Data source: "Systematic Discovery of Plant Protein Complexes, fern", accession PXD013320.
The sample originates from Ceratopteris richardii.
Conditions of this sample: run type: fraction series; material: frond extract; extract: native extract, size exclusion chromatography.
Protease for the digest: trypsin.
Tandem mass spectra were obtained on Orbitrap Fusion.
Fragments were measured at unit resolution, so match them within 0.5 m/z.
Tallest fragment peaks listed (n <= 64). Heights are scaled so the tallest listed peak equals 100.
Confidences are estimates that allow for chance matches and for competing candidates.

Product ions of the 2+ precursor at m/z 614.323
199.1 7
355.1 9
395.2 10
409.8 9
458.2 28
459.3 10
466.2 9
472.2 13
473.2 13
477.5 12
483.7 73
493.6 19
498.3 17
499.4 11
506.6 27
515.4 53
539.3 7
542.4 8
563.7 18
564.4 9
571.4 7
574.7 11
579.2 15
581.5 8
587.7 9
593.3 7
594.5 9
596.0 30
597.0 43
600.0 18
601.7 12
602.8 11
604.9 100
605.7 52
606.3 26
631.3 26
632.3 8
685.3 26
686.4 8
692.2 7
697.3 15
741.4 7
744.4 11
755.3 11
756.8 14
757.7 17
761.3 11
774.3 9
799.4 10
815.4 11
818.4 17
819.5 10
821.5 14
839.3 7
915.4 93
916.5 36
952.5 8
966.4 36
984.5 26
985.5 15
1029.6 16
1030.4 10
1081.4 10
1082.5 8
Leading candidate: TPNPGPQFIEK
Confidence: 0.99
Mods: none; Chemical formula: C56H86N14O17; Theoretical neutral mass: 1226.6295 Da; Backbone bonds with an ion: 9 of 10; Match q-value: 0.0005; Precursor neutral mass: 1226.631 Da; Order not fixed by the main ion series: T1-P2
Peaks accounted for:
m/z 761.3: y6
m/z 818.4: y7
m/z 409.8: y7^2+
m/z 915.4: y8
m/z 458.2: y8^2+
m/z 1029.6: y9
m/z 515.4: y9^2+
m/z 199.1: b2
m/z 564.4: b6
m/z 692.2: b7
m/z 839.3: b8
m/z 952.5: b9
m/z 1081.4: b10
m/z 744.4: y6-17
m/z 821.5: b8-18
m/z 604.9: parent-18^2+
m/z 819.5: y7 iso1
m/z 916.5: y8 iso1
m/z 1030.4: y9 iso1
m/z 1082.5: b10 iso1